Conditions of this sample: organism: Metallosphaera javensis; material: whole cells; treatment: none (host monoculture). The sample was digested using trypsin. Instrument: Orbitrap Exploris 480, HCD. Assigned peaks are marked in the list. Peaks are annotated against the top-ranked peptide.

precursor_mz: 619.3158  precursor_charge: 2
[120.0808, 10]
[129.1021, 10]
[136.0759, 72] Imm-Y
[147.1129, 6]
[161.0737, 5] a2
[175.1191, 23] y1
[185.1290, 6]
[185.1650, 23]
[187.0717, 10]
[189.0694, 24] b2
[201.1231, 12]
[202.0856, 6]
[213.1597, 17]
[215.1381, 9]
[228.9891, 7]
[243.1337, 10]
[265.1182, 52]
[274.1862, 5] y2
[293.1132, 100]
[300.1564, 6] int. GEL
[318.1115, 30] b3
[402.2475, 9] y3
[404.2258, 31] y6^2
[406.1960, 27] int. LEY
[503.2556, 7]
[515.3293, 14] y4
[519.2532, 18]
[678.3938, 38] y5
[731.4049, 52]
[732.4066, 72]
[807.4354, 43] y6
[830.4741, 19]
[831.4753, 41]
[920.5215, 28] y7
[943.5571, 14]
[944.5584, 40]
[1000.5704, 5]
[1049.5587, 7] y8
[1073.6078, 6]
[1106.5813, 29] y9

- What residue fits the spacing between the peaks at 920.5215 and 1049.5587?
  The gap comes to 129.0372. The residue that fits is glutamate (E), residue mass 129.0426.

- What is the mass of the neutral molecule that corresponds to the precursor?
  Evaluating 2 × (m/z − 1.00728) gives 1236.617 Da.

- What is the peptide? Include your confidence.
  MGELEYLQVR - 99%